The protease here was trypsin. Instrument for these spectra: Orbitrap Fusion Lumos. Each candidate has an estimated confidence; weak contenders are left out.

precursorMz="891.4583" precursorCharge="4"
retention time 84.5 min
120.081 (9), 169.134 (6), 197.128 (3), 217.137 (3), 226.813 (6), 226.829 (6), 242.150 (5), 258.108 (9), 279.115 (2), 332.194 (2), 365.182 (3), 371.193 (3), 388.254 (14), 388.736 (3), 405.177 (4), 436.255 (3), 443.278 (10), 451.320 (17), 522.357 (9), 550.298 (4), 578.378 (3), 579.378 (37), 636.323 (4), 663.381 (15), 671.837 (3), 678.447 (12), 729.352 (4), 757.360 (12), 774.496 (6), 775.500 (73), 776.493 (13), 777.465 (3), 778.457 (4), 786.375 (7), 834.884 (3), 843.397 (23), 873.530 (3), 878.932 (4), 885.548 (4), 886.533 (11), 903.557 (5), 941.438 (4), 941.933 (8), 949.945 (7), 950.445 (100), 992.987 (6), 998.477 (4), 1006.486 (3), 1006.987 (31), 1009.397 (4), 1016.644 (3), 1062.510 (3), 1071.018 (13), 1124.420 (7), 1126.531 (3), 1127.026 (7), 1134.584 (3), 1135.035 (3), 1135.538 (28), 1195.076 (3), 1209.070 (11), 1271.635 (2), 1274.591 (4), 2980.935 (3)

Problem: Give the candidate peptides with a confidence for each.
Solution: (+304.21)-MNIINGGEHADNNVDIQEFMIQPVGAK(+304.21)
Confidence in the match: 99%

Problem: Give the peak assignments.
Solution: {"451.320": "y(1)", "522.357": "y(2)", "579.378": "y(3)", "678.447": "y(4)", "775.500": "y(5)", "388.254": "y(5)++", "903.557": "y(6)", "1016.644": "y(7)", "436.255": "b(1)", "550.298": "b(2)", "663.381": "b(3)", "949.945": "b(15)++", "1006.486": "b(16)++", "1135.035": "b(18)++", "886.533": "y(6)-NH3", "1271.635": "y(20)-NH3++", "941.438": "b(15)-NH3++", "1126.531": "b(18)-NH3++", "371.193": "internal IQE", "405.177": "internal QEF", "120.081": "imm(F)", "941.933": "b(15)-NH3++ M+1", "1127.026": "b(18)-NH3++ M+1"}

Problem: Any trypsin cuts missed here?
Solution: No missed cleavages.

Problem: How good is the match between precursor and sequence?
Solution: Against the calculated m/z of 891.4624, the error is -4.6 ppm.

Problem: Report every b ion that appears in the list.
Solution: b1, b2, b3, b15, b16 and b18.

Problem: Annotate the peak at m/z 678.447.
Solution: Peak m/z 678.447 -> y(4): the last 4 residues (VGAK), charge 1+.